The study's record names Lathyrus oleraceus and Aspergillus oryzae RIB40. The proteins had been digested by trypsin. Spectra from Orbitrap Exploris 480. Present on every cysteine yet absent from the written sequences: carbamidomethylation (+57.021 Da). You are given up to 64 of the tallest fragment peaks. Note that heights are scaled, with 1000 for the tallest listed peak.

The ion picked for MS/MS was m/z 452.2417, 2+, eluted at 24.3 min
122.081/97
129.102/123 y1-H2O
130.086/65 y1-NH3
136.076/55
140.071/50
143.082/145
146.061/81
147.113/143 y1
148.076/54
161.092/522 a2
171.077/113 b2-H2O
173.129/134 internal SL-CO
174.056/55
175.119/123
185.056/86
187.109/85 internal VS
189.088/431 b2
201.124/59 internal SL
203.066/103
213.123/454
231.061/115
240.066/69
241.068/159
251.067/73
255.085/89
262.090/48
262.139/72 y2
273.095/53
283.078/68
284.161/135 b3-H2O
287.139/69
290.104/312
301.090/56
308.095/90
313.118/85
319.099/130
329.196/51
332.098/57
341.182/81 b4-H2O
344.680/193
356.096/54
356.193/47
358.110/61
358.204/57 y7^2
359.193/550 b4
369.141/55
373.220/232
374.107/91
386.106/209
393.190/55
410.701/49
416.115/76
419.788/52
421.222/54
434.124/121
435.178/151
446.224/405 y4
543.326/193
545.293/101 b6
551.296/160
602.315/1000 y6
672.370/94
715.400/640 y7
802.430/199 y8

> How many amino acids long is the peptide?
Residue count: 9.

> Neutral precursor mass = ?
Neutral mass: 902.469 Da; formula: (m/z − 1.00728) × 2.

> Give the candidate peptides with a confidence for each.
1. TSLGVSPDK, probability 99%

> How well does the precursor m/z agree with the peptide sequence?
Taking 452.2427 as the calculated m/z, the error equals -2.3 ppm.

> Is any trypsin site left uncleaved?
None were missed.